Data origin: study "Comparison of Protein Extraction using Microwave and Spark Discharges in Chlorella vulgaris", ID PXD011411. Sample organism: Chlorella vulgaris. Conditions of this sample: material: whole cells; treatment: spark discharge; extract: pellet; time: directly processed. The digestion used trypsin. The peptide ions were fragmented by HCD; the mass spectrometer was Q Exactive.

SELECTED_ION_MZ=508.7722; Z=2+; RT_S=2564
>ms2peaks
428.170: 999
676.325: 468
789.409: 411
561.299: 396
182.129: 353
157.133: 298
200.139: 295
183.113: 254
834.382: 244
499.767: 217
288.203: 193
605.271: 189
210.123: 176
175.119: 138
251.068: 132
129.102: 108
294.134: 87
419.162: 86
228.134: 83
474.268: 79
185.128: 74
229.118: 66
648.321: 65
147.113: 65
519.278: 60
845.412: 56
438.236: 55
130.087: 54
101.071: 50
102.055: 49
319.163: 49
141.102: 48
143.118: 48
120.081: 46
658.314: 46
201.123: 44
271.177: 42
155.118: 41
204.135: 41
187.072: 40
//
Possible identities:
1. QVIDSGELR (0.99)
PTMs: none | Elemental formula: C42H73N13O16 | Mass error: +0.0 ppm | Explained intensity: 46% | Bond coverage: 6 of 8 | Protein: PARP-type domain-containing protein (D9Q98_010164, A0A9D4TMZ4) | Protein's organism: Chlorella vulgaris | Neutral mass: 1015.530 Da | Order not shown by the fragments: Q1-V2, G6-E7
Ions assigned:
- a1, 101.07
- imm(E), 102.06
- y1, 175.12
- int(GE), 187.07
- a2, 200.14
- int(ID-CO), 201.12
- b2-H2O, 210.12
- b2, 228.13
- int(ID), 229.12
- y2-NH3, 271.18
- y2, 288.20
- b4-H2O, 438.24
- y4, 474.27
- p-H2O^2+, 499.77
- y5, 561.30
- y6-H2O, 658.31
- y6, 676.33
- y7, 789.41